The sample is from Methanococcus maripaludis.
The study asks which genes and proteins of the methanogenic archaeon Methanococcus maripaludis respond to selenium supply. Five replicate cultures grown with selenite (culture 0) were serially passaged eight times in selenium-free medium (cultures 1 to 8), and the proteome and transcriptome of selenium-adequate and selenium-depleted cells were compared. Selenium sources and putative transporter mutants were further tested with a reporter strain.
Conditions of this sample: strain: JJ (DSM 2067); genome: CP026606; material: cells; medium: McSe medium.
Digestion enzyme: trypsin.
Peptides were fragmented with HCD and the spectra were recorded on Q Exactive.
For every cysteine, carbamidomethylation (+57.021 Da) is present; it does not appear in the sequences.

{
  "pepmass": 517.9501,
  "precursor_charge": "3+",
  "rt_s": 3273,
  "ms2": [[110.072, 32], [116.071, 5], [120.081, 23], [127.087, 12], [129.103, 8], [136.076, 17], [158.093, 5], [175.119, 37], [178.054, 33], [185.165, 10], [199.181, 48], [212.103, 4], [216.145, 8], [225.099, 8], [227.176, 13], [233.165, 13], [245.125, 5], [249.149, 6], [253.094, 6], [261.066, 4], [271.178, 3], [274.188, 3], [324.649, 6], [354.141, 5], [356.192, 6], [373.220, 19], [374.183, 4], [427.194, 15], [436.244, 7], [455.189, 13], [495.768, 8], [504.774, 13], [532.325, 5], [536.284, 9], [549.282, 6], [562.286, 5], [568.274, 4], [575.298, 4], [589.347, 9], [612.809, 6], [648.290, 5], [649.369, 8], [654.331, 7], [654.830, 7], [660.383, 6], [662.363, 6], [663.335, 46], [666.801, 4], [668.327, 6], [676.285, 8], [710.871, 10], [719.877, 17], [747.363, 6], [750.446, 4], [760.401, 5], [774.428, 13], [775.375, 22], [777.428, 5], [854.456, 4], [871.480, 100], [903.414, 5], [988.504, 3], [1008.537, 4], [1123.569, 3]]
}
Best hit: ILTTDHPNAGPFIR [confident]
Formula: C70H110N20O20; Theoretical neutral mass: 1550.8205 Da; Matched intensity: 62%; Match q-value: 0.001
Marked peaks: y1+ = 175.119; y4+ = 532.325; y5+ = 589.347; y6+ = 660.383; y7+ = 774.428; y8+ = 871.480; y8++ = 436.244; y9+ = 1008.537; y9++ = 504.774; y10+ = 1123.569; y10++ = 562.286; y11++ = 612.809; y12++ = 663.335; y13++ = 719.877; b2+ = 227.176; y1-NH3+ = 158.093; y2-NH3+ = 271.178; y8-NH3+ = 854.456; y12-H2O++ = 654.331; y13-H2O++ = 710.871; b7-H2O+ = 760.401; a2+ = 199.181; int. PN = 212.103; int. DH-CO = 225.099; int. DH = 253.094; int. TDH = 354.141; int. TTDH = 455.189; H immonium = 110.072; F immonium = 120.081; y12-H2O++ isotope = 654.830